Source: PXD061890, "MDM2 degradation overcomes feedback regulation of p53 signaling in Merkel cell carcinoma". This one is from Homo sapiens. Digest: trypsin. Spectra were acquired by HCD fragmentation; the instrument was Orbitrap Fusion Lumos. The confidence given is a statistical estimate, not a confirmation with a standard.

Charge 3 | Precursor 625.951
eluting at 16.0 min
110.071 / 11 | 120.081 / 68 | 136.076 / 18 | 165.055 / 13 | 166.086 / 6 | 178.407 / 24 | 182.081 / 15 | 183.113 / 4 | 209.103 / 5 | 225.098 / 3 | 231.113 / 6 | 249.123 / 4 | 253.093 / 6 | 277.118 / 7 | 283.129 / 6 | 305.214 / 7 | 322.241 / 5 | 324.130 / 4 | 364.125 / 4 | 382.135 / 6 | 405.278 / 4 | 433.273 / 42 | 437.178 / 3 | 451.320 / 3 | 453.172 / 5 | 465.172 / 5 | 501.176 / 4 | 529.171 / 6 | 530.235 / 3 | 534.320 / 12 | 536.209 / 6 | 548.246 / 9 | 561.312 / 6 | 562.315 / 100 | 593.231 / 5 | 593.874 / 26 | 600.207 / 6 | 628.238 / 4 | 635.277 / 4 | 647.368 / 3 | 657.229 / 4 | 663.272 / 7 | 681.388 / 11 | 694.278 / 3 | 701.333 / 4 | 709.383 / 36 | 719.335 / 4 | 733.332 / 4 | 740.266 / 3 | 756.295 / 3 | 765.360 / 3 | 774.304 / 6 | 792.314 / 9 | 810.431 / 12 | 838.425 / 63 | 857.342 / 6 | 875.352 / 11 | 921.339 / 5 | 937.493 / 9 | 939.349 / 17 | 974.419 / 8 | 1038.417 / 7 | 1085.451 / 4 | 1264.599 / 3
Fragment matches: 182.081 [y1+], 283.129 [y2+], 548.246 [y5+], 663.272 [y6+], 792.314 [y7+], 939.349 [y8+], 1038.417 [y9+], 433.273 [b1+], 562.315 [b2+], 709.383 [b3+], 838.425 [b4+], 937.493 [b5+], 733.332 [b9++], 530.235 [y5-H2O+], 774.304 [y7-H2O+], 875.352 [y8-CH4SO+], 921.339 [y8-H2O+], 974.419 [y9-CH4SO+], 1264.599 [b8-CH4SO+], 405.278 [a1+], 534.320 [a2+], 681.388 [a3+], 810.431 [a4+], 209.103 [HA internal], 225.098 [DH-CO internal], 249.123 [EF-CO internal], 253.093 [DH internal], 277.118 [EF internal], 324.130 [DHA internal], 364.125 [EDH-H2O internal], 382.135 [EDH internal], 453.172 [EDHA internal], 529.171 [M[Oxidation]EDH internal], 110.071 [immonium H], 120.081 [immonium F], 136.076 [immonium Y], 305.214 [whole tag]
Candidate sequences:
1. [TMTpro]-QEFEVM[Oxidation]EDHAGTY | secure
PTMs: a TMTpro tag on the N-terminus and oxidation on M6
Formula: C75[13C]7H119N17[15N]2O29S
Theoretical neutral mass: 1874.8317 Da
Matched intensity: 77%
From protein: Microtubule-associated protein tau (MAPT, P10636)
Taxon: Homo sapiens
Observed mass: 1874.831 Da
Order not shown by the fragments: A10-G11